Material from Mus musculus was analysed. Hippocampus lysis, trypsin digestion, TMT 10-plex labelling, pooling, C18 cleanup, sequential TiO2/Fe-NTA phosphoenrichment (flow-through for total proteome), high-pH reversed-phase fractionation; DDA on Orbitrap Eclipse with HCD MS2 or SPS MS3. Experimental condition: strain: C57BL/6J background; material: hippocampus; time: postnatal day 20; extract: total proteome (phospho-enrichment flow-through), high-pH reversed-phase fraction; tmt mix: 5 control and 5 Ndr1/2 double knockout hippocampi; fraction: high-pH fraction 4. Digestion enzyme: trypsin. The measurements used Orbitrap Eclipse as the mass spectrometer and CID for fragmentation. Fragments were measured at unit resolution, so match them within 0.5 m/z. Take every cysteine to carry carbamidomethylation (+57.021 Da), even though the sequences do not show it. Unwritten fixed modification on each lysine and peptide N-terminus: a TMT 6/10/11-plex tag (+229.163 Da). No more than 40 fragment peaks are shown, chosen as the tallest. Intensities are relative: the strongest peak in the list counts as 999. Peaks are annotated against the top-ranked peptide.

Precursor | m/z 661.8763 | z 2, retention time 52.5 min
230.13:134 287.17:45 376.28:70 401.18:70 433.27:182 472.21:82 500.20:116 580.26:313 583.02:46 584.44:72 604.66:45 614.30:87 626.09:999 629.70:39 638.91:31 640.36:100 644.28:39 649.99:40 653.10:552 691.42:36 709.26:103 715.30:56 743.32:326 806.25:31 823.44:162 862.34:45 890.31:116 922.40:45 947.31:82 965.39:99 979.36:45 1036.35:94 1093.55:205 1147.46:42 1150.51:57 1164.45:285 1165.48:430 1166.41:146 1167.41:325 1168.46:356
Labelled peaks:
376.28: y1 +K
433.27: y2 +G
580.26: y3 +F
709.26: y4 +E
823.44: y5 +N
922.40: y6 +V
979.36: y7 +G
1036.35: y8 +G
287.17: b1 +G
401.18: b3 +GG
500.20: b4 +V
614.30: b5 +N
743.32: b6 +E
890.31: b7 +F
947.31: b8 +G
691.42: y4-H2O
806.25: y5-NH3
472.21: a4
715.30: a6
862.34: a7
653.10: precursor-H2O++
Ranking: {"GGGVNEFGK": 0.99}
Formula: C53[13C]8H97N13[15N]2O17
Error: -1.2 ppm
Intensity explained: 43%
Bond coverage: 8 of 8
Source protein: Disintegrin and metalloproteinase domain-containing protein 22 (Adam22, Q9R1V6)
Position in protein: 352-360
Protein's organism: Mus musculus